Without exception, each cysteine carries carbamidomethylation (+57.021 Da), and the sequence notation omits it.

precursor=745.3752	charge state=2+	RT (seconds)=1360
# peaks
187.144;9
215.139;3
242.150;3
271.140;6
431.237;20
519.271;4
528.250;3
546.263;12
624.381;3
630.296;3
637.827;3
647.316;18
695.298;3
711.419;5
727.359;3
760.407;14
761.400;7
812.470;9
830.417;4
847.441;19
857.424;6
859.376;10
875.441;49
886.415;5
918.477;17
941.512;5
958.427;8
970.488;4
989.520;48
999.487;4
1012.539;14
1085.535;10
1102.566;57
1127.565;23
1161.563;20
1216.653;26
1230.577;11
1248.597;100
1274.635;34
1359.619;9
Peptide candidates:
#1 LQSGDAASLQTWGR, probability 0.99
Formula: C63H100N20O22
Mass error: +2.5 ppm
Share of listed intensity explained: 44%
Cleavages seen: 8 of 13
From protein: arginine--tRNA ligase (PPAR00522_LOCUS6574, A0A6U0UU46)
Position in protein: 234-247
Assignments:
242.150	b2
519.271	y4
630.296	y5-NH3
647.316	y5
760.407	y6
830.417	y7-NH3
847.441	y7
918.477	y8
989.520	y9
1161.563	y11
1230.577	y12-H2O
1248.597	y12
1359.619	y13-NH3

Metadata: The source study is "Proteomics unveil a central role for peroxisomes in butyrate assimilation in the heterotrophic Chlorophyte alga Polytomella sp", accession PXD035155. Taxon: Polytomella sp. SAG 198.80. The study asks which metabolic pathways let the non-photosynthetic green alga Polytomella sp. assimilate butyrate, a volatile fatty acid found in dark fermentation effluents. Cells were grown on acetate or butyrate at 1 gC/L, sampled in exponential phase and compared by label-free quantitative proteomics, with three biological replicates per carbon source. The sample: strain: SAG 198.80; material: cells; medium: HAP medium with acetate (1 gC/L); time: exponential growth phase. Proteolysis was carried out with trypsin. Spectra from Q Exactive HF.